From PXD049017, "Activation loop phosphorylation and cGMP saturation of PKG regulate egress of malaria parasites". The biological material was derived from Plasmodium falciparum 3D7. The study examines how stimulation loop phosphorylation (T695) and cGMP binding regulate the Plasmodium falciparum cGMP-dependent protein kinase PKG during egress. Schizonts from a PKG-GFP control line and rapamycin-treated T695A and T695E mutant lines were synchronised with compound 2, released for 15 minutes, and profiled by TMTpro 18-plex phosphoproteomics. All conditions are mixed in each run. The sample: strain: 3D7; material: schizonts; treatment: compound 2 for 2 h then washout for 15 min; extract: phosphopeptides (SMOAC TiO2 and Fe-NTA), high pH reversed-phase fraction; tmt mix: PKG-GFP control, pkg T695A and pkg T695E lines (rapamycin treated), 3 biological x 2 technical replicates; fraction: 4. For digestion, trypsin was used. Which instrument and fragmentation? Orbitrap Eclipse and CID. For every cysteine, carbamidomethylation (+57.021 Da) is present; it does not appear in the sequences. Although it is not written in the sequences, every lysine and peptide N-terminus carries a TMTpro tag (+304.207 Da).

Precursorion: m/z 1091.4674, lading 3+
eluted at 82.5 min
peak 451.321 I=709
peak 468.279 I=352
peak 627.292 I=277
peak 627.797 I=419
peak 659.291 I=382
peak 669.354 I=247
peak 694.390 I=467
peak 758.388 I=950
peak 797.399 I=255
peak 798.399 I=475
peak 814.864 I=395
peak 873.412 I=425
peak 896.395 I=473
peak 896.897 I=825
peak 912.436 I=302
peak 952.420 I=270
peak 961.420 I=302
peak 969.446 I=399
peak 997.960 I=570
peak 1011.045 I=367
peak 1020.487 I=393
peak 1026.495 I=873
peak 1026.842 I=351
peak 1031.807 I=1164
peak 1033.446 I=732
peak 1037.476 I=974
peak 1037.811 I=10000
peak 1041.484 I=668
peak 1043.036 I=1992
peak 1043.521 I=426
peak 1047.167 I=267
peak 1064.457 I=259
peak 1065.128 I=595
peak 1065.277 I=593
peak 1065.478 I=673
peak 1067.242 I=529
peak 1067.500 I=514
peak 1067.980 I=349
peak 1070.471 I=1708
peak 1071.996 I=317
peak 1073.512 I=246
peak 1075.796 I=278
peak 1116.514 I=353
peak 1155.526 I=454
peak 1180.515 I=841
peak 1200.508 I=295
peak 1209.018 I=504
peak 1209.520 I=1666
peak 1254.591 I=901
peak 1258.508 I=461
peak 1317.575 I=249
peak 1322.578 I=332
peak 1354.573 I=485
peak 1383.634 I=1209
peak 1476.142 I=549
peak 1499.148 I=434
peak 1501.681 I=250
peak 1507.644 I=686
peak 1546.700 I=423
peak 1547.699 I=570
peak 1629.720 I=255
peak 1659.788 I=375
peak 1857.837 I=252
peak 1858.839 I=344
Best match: YSNENENVEYLS(ph)EHFCDCM(ox)K (0.99)
PTMs: phosphorylation on S12 and oxidation on M19; Elemental formula: C123[13C]14H205N30[15N]4O50PS3; Calculated mass: 3271.3795 Da; Taxon: Plasmodium falciparum; Precursor neutral mass: 3271.380 Da; Stretches of unproven order: S2-N3, S12-E13, C18-M19
Peak labels: 451.32 y1 | 758.39 y3 | 873.41 y4 | 1033.45 y5 | 1180.52 y6 | 1317.58 y7 | 659.29 y7++ | 468.28 b1 | 669.35 b3 | 798.40 b4 | 912.44 b5 | 1041.48 b6 | 1155.53 b7 | 1254.59 b8 | 1383.63 b9 | 1546.70 b10 | 1659.79 b11 | 694.39 y3-CH4SO | 969.45 y5-CH4SO | 1116.51 y6-CH4SO | 627.29 y7-CH4SO++ | 814.86 y10-H3PO4++ | 896.40 y11-H3PO4++ | 1857.84 b13-H3PO4 | 997.96 b14-H3PO4++ | 1209.02 b17-H3PO4++ | 627.80 y7-CH4SO++ iso1 | 896.90 y11-H3PO4++ iso1 | 1547.70 b10 iso1 | 1858.84 b13-H3PO4 iso1